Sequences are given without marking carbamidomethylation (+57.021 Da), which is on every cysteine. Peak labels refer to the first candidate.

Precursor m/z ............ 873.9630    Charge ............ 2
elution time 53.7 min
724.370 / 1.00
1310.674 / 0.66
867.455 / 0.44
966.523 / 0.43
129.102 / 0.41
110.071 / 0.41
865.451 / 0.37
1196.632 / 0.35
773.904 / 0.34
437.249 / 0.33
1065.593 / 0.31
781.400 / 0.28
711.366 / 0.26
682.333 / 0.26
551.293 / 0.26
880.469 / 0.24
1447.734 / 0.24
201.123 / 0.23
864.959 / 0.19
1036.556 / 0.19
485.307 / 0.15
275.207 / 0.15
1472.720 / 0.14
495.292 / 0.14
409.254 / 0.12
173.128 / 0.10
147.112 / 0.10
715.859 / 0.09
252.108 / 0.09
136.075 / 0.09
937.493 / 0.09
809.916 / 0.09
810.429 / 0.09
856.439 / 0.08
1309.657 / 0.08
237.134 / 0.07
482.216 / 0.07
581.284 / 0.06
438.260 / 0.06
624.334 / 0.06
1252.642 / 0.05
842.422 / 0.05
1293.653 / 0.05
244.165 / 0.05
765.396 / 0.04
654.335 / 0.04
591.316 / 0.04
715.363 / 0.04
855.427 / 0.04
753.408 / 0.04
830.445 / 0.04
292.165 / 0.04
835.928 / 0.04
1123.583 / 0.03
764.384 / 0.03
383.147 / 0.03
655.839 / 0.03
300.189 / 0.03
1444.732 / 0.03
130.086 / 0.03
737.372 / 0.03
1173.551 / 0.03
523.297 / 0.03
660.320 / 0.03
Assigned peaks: 147.112 -> y1 | 275.207 -> y2 | 495.292 -> y4 | 624.334 -> y5 | 711.366 -> y6 | 810.429 -> y7 | 867.455 -> y8 | 966.523 -> y9 | 1065.593 -> y10 | 1196.632 -> y11 | 1310.674 -> y12 | 655.839 -> y12++ | 1447.734 -> y13 | 724.370 -> y13++ | 773.904 -> y14++ | 830.445 -> y15++ | 201.123 -> b2 | 300.189 -> b3 | 437.249 -> b4 | 551.293 -> b5 | 682.333 -> b6 | 781.400 -> b7 | 880.469 -> b8 | 937.493 -> b9 | 1036.556 -> b10 | 1123.583 -> b11 | 1252.642 -> b12 | 1309.657 -> b13 | 1472.720 -> b14 | 129.102 -> y1-H2O | 130.086 -> y1-NH3 | 1293.653 -> y12-NH3 | 715.363 -> y13-H2O++ | 715.859 -> y13-NH3++ | 765.396 -> y14-NH3++ | 173.128 -> a2 | 409.254 -> a4 | 523.297 -> a5 | 654.335 -> a6 | 753.408 -> a7 | 864.959 -> precursor-H2O++ | 865.451 -> precursor-NH3++ | 237.134 -> internal-VH | 252.108 -> internal-HN | 292.165 -> internal-YK | 383.147 -> internal-HNM | 482.216 -> internal-VHNM | 110.071 -> Imm-H | 136.075 -> Imm-Y
Suggested sequence: SLVHNMVVGVSEGYKK (near certain, 99%)
Calculated monoisotopic mass: 1745.9134 Da
Intensity explained: 92%
Bonds covered: 15 of 15
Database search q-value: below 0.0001
Neutral mass: 1745.911 Da
Residues the ladder does not order: none

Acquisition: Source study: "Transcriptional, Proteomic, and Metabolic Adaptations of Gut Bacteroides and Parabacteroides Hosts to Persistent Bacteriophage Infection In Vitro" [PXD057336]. Peptides were generated by digestion with trypsin. Fragment spectra were generated by HCD and measured on Orbitrap Exploris 480.